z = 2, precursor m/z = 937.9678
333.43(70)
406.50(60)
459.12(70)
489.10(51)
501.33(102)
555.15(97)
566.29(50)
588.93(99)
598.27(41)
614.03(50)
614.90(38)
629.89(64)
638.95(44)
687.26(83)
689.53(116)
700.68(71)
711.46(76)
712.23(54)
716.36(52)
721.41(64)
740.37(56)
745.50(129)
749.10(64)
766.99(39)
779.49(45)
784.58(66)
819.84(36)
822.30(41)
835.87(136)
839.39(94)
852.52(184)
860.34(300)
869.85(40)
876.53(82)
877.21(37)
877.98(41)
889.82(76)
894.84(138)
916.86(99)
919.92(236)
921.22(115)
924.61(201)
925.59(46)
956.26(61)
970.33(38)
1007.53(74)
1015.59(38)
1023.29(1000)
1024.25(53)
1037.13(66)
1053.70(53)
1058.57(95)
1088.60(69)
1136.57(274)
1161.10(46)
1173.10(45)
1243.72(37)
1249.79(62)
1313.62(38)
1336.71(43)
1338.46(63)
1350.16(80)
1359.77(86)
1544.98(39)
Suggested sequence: LYDFSLIYDPMAIASR (probable, 90%)
Modifications: none
Molecular formula: C87H131N19O25S
Theoretical neutral mass: 1873.9284 Da
Precursor mass error: -3.9 ppm
Intensity explained: 38%
Cleavages seen: 6 of 15
Peptide ends: one end was not made by the enzyme
Order not shown by the fragments: L1-F4, P10-R16
Labelled peaks: y9 1023.29, y8 860.34, y10 1136.57, b7 852.52, y7 745.50, a6 711.46, b6-H2O 721.41, y11 1249.79, y9 13C 1024.25, y12 1336.71, a5 598.27, b8 1015.59

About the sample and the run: The study characterises the proteome of decellularized normal human breast tissue extracellular matrix and the tissue matrix gel hydrogel derived from it, to check that the hydrogel preserves native matrix proteins, especially collagens. Breast tissue from two mastectomy patients was decellularized, freeze-dried and analysed by LC-MS/MS. These runs cover the decellularized matrix samples. Recorded for this sample: organism: Homo sapiens; material: decellularized breast tissue extracellular matrix; method: nanoLC-MS/MS, LTQ-Orbitrap Elite. The protease here was trypsin. Frag. method: CID. Fragment tolerance: 0.5 m/z.